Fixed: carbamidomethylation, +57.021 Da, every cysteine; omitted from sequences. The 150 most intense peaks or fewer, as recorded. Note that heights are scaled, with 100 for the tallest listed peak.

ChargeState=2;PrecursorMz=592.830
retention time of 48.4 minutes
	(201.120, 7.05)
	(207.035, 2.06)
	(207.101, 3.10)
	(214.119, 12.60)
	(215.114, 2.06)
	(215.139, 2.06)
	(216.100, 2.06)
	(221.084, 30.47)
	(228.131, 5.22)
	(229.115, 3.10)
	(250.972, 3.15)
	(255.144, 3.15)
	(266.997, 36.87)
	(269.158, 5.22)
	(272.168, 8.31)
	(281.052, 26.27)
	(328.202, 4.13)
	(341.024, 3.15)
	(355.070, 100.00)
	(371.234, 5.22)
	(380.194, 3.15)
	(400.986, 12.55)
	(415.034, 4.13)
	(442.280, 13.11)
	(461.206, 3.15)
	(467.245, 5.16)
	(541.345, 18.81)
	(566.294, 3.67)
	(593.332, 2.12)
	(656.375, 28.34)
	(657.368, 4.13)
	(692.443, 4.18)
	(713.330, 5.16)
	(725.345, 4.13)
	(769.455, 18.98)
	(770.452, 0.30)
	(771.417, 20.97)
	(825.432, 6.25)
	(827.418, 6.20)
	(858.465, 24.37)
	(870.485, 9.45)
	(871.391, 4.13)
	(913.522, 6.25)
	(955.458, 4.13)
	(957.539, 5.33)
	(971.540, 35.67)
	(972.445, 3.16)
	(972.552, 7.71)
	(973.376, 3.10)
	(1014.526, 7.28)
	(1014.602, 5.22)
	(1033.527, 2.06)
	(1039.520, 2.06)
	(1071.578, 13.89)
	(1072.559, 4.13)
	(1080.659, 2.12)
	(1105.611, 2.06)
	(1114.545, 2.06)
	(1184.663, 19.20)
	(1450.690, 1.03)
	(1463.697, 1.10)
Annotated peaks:
y2	272.168
y3	371.234
y4	442.280
y5	541.345
y6	656.375
y7	769.455
y9	957.539
y11	1071.578
b3	228.131
y2-NH3	255.144
p	1184.663
y7 13C	770.452
Possible sequences:
#1 LGGSTLDVAVPR, 90%
Mods: none
Theoretical neutral mass: 1183.6561 Da
Explained intensity: 23%
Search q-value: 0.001
Precursor neutral mass: 1183.645 Da
Order not fixed by the main ion series: S4-T5, P11-R12

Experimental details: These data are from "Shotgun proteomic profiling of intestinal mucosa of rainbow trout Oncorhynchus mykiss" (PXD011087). The sample is from Oncorhynchus mykiss. Sample conditions: material: posterior intestinal mucosa; treatment: mock exposure (sterile tryptic soya broth); time: 3 days post exposure; extract: FASP tryptic digest. The proteins underwent trypsin digestion. MS used: TripleTOF 5600.